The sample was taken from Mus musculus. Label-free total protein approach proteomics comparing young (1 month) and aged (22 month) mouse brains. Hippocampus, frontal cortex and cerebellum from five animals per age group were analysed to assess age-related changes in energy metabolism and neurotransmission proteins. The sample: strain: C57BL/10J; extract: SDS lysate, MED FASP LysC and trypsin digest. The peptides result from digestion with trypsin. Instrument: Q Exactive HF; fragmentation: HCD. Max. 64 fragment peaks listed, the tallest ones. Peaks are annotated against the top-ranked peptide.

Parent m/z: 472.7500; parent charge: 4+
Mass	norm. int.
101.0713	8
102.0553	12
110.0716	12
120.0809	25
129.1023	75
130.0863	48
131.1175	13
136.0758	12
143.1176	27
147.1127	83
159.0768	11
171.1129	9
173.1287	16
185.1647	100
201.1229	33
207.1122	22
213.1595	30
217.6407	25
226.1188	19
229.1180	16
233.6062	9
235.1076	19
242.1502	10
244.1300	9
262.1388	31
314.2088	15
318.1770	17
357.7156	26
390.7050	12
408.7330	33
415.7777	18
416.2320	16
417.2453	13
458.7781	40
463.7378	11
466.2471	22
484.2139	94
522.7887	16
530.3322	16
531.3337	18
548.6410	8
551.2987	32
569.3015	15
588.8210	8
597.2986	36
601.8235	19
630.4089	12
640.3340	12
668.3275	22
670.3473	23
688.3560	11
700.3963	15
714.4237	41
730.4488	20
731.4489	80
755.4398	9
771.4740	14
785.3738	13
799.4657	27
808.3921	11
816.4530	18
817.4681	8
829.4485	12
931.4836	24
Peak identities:
147.11	y1 +K
262.14	y2 +N(deam)
816.45	y7
408.73	y7^2
931.48	y8 +D
466.25	y8^2
522.79	y9^2 +L
551.30	y10^2 +G
601.82	y11^2 +T
548.64	y15^3
129.10	y1-H2O
130.09	y1-NH3
244.13	y2-H2O
484.21	b4-H2O
597.30	b5-H2O
102.06	a1
Candidate sequences:
#1 EDTRLATGLDGVRIEN(deam)K	tentative
Measured neutral mass: 1886.971 Da